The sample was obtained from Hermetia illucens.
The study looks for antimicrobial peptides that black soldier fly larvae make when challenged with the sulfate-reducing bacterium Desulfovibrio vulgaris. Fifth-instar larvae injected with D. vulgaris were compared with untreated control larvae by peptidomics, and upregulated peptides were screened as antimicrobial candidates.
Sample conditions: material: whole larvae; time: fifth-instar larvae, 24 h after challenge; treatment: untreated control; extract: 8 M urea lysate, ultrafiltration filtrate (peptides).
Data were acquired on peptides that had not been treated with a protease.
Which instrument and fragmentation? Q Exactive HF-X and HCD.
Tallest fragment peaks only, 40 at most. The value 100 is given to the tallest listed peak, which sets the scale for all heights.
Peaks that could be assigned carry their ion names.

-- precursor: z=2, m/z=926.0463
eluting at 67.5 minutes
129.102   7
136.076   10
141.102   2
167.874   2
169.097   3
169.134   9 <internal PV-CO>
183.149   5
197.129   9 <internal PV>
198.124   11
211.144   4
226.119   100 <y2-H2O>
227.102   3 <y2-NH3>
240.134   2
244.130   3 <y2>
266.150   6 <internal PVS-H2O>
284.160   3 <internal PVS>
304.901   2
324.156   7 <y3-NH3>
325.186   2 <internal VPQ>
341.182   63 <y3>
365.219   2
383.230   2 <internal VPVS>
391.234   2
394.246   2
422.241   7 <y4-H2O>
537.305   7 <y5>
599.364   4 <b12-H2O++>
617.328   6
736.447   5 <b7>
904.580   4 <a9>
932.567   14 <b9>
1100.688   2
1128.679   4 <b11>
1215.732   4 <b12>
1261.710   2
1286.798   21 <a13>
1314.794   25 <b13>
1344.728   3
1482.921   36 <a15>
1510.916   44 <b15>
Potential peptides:
1) VAVNRPVPVPVSVPVPQP, probability 90%
Modifications: none | Formula: C86H143N23O22 | Precursor mass error: +0.1 ppm | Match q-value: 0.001 | From protein: Uncharacterized protein (HERILL_LOCUS8358, A0A7R8URQ8) | Location: 220-237 | Taxon: Hermetia illucens | Neutral mass: 1850.078 Da | Order taken from the database: V1-V7, P8-V9, P10-V11, P14-V15, Q17-P18